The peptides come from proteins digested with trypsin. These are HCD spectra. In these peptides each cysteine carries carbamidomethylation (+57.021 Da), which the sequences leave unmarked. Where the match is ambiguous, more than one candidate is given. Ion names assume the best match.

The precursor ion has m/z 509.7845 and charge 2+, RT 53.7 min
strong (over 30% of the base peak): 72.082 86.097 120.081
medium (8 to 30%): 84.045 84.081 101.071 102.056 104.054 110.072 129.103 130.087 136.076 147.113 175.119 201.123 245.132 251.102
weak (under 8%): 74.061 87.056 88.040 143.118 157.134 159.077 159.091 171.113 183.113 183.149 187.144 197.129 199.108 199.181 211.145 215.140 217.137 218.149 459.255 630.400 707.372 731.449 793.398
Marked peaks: {"y1": 147.113, "y6": 707.372, "b2": 199.108, "b4": 459.255, "y1-H2O": 129.103, "y1-NH3": 130.087, "a1": 74.061, "a2": 171.113, "internal-PL-CO": 183.149, "internal-PL": 211.145, "immonium V": 72.082, "immonium E-H2O": 84.045, "immonium K-NH3": 84.081, "immonium L/I": 86.097, "immonium Q": 101.071, "immonium E": 102.056, "immonium F": 120.081}
Interpretation: TPLFEQGVK, probability 50%
Precursor neutral mass: 1017.554 Da